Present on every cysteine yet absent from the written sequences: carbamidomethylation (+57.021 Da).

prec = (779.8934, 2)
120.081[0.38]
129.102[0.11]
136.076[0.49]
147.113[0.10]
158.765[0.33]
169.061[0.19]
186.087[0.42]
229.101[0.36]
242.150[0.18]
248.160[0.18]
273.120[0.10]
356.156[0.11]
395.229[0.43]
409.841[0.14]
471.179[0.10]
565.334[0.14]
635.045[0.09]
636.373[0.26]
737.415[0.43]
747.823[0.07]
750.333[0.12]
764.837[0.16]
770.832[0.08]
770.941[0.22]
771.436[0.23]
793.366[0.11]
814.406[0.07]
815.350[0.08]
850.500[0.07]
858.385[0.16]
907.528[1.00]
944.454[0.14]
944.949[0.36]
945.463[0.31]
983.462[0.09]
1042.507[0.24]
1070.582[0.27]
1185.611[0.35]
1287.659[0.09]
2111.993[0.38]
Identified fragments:
| m/z | ion |
|---|---|
| 120.081 | immonium F |
| 129.102 | y1-H2O |
| 136.076 | immonium Y |
| 147.113 | y1 |
| 169.061 | b2-NH3 |
| 186.087 | b2 |
| 242.150 | int(AAV) |
| 248.160 | y2 |
| 273.120 | b3 |
| 356.156 | b4-H2O |
| 395.229 | y3 |
| 471.179 | b5-H2O |
| 565.334 | y5 |
| 636.373 | y6 |
| 737.415 | y7 |
| 850.500 | y8 |
| 907.528 | y9 |
| 1070.582 | y10 |
| 1185.611 | y11 |
Top candidate: ANSTDYGLTAAVFTK - 99%
Mods: none
Mass error: +3.1 ppm
Explained intensity: 58%
Residues whose order the peaks leave open: A1-N2, A11-V12

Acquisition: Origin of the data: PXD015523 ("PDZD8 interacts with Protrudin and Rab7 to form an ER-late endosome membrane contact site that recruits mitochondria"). The sample derives from Homo sapiens. Recorded for this sample: strain: HCT116; material: cells; treatment: DSP crosslinking; extract: immunoprecipitation, on-bead tryptic digest. Peptides were generated by digestion with trypsin. Spectra from Q Exactive Plus. Fragment peaks have been charge-reduced to 1+ wherever their charge could be determined.